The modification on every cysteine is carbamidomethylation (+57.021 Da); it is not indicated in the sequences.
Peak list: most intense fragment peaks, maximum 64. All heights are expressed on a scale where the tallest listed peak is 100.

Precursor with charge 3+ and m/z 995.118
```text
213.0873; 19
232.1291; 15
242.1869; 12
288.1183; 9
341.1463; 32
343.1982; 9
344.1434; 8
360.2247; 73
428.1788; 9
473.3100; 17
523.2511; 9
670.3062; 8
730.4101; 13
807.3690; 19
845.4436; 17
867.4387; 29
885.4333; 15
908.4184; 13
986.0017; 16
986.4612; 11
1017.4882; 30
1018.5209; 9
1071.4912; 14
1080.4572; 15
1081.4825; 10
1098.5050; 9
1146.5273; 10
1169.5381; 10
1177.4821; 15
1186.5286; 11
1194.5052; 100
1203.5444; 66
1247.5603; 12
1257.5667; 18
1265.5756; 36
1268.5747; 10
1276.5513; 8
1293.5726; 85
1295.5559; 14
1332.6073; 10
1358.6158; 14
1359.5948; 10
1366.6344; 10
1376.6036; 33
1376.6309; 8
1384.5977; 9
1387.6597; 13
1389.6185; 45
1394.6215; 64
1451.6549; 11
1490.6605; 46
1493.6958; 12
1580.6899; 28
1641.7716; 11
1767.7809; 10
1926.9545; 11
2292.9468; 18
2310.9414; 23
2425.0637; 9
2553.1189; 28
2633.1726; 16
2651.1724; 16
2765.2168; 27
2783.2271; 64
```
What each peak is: 213.0873 [int. PD], 232.1291 [y2], 242.1869 [int. IK], 288.1183 [int. TGE], 341.1463 [int. PDQ], 343.1982 [y3-NH3], 360.2247 [y3], 428.1788 [int. PDQS], 473.3100 [y4], 523.2511 [b5-H2O], 670.3062 [int. PDQSIE], 730.4101 [y6], 845.4436 [y7], 1017.4882 [y9], 1146.5273 [y10], 1169.5381 [y22-H2O(2+)], 1186.5286 [y11-NH3], 1203.5444 [y11], 1332.6073 [y12], 1366.6344 [a13], 1376.6036 [b26(2+)], 1389.6185 [y13], 1394.6215 [b13], 1490.6605 [y14], 1493.6958 [b14], 2425.0637 [y23-H2O], 2553.1189 [y24-H2O], 2765.2168 [y26-H2O], 2783.2271 [y26]
First choice: VTPDQSIEHTGDNVTGEGEGDDEQIKVN, probability 0.90
Modifications: none; Monoisotopic mass: 2982.3326 Da; Explained intensity: 52%; Bond coverage: 13 of 27; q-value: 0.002; Protein match: General stress protein 16U (yceD5, A0ABY3Z090); Protein positions: 67-94; Species: Streptomyces rimosus; Termini: one end was not made by the enzyme

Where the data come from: The sample was prepared from Streptomyces rimosus subsp. rimosus. Experimental condition: material: cells. enzyme=trypsin. Spectra from Q Exactive HF. Multiply charged fragments may be listed at their singly charged m/z, since the data were charge-deconvoluted.